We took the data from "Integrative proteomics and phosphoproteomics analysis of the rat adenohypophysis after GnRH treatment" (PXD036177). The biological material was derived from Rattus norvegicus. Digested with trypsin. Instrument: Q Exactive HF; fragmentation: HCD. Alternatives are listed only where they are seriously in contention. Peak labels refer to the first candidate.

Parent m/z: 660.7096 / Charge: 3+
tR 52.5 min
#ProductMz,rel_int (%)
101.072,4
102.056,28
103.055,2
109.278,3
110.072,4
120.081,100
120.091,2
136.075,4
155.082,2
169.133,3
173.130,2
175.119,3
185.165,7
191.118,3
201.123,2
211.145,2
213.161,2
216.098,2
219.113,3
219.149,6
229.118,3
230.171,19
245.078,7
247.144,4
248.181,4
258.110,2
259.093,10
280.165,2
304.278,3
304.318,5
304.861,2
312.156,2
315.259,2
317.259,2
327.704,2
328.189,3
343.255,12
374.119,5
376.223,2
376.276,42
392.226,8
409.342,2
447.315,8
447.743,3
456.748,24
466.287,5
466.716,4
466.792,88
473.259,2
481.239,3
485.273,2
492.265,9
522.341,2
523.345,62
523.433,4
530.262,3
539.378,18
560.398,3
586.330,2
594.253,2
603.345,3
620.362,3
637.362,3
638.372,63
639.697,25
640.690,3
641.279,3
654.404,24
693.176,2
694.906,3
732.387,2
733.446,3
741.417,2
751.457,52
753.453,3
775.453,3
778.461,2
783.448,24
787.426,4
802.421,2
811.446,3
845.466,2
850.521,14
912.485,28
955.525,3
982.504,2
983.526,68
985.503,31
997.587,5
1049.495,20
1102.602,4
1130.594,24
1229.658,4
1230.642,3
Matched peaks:
  376.276 y1
  523.345 y2
  638.372 y3
  751.457 y4
  850.521 y5
  997.587 y6
  343.255 b1
  539.378 b3
  654.404 b4
  783.448 b5
  912.485 b6
  983.526 b7
  1130.594 b8
  1229.658 b9
  620.362 y3-H2O
  733.446 y4-H2O
  315.259 a1
  955.525 a7
  1102.602 a8
  185.165 VI-CO internal
  191.118 AF-CO internal
  201.123 ID-CO internal
  213.161 VI internal
  219.113 AF internal
  219.149 FV-CO internal
  229.118 ID internal
  245.078 DE internal
  247.144 FV internal
  259.093 EE internal
  312.156 PVD internal
  328.189 VID internal
  374.119 DEE internal
  641.279 PVDEEA internal
  102.056 imm(E)
  120.081 imm(F)
  230.171 whole tag
Peptide: [TMT6plex]-LPVDEEAFVIDFK[TMT6plex] - 99%
PTMs: a TMT 6/10/11-plex tag on the N-terminus and a TMT 6/10/11-plex tag on K13
Theoretical neutral mass: 1979.1021 Da
Error: +2.4 ppm
Cleavages seen: 11 of 12
From protein: Peptidylglycine alpha-amidating monooxygenase (Pam, P14925)
Organism: Rattus norvegicus
Observed mass: 1979.107 Da
Order not fixed by the main ion series: P2-V3